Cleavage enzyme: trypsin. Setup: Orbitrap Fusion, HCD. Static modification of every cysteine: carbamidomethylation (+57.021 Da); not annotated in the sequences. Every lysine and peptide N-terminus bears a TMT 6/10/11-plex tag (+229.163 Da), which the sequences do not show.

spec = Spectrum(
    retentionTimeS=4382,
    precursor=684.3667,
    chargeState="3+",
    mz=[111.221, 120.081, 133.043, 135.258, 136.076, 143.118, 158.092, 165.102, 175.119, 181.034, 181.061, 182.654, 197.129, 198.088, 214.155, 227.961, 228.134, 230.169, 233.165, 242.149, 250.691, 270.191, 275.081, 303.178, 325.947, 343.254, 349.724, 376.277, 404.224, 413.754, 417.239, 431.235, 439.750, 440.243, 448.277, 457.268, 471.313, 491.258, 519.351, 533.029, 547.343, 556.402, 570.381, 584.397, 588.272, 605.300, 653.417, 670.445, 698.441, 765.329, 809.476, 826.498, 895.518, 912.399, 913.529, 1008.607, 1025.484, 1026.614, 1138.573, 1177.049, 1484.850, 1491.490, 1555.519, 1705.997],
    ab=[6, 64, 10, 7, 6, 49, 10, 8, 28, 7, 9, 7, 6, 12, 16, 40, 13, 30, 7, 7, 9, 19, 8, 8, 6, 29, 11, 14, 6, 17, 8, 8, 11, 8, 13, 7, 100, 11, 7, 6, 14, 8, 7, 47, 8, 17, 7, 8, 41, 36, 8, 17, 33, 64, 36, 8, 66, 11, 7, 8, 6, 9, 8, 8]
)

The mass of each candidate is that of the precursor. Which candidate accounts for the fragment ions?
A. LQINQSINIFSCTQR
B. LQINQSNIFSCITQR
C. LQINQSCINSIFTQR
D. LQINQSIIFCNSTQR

It's D: LQINQSIIFCNSTQR. Ion matches (b and y): 12 for A, 10 for B, 10 for C and 16 for D.

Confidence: near certain, 99%
Fragment matches: 175.12 -> y1 | 303.18 -> y2 | 404.22 -> y3 | 491.26 -> y4 | 605.30 -> y5 | 765.33 -> y6 | 912.40 -> y7 | 1025.48 -> y8 | 1138.57 -> y9 | 343.25 -> b1 | 471.31 -> b2 | 584.40 -> b3 | 698.44 -> b4 | 826.50 -> b5 | 913.53 -> b6 | 1026.61 -> b7 | 158.09 -> y1-NH3 | 588.27 -> y5-NH3 | 809.48 -> b5-NH3 | 895.52 -> b6-H2O | 1008.61 -> b7-H2O | 556.40 -> a3 | 670.45 -> a4 | 214.16 -> int(QI-CO) | 228.13 -> int(IN) | 242.15 -> int(QI) | 275.08 -> int(CN) | 120.08 -> imm(F) | 133.04 -> imm(C(cam)) | 230.17 -> intact tag